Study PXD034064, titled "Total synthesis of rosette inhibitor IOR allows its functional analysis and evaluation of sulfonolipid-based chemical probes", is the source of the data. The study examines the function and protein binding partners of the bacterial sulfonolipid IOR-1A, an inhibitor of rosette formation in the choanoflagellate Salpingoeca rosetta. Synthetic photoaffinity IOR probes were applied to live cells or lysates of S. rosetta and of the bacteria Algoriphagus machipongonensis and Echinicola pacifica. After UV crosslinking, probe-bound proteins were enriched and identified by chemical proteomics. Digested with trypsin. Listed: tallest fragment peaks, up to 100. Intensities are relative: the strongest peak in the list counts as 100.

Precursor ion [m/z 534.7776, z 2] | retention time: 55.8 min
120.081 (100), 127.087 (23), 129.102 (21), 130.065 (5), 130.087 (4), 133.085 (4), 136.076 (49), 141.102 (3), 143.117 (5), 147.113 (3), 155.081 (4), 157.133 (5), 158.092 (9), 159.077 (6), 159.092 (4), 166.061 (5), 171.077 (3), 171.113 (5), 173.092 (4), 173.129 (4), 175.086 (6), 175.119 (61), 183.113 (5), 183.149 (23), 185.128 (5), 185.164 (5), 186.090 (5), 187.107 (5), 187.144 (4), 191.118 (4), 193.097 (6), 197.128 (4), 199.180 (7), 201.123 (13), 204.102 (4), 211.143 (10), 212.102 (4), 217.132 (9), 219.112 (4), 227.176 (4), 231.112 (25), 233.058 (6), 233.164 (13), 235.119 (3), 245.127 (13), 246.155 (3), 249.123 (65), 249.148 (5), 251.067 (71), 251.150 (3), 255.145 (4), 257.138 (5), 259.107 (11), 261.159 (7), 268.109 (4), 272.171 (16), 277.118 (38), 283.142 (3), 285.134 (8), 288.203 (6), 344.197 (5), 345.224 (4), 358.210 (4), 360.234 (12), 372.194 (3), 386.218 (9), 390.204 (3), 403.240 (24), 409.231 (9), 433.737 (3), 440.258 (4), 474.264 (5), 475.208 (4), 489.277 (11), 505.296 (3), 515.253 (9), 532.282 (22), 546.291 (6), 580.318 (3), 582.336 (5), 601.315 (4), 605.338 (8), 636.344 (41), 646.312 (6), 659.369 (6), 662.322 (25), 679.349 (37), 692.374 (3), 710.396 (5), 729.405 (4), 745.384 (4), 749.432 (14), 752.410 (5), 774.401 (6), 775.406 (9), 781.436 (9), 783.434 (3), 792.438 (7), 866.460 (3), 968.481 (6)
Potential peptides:
1) EFIFEGK[+43.0058]R [90%]
Mods: carbamylation on K7
Theoretical neutral mass: 1067.5400 Da
Precursor mass error: +0.6 ppm
Intensity explained: 39%
Bond coverage: 5 of 7
Neutral mass: 1067.541 Da
Fragment assignments:
175.119: y1
403.240: y3
532.282: y4
679.349: y5
792.438: y6
277.118: b2
390.204: b3
158.092: y1-NH3
386.218: y3-NH3
515.253: y4-NH3
662.322: y5-NH3
775.406: y6-NH3
259.107: b2-H2O
372.194: b3-H2O
249.123: a2
120.081: imm(F)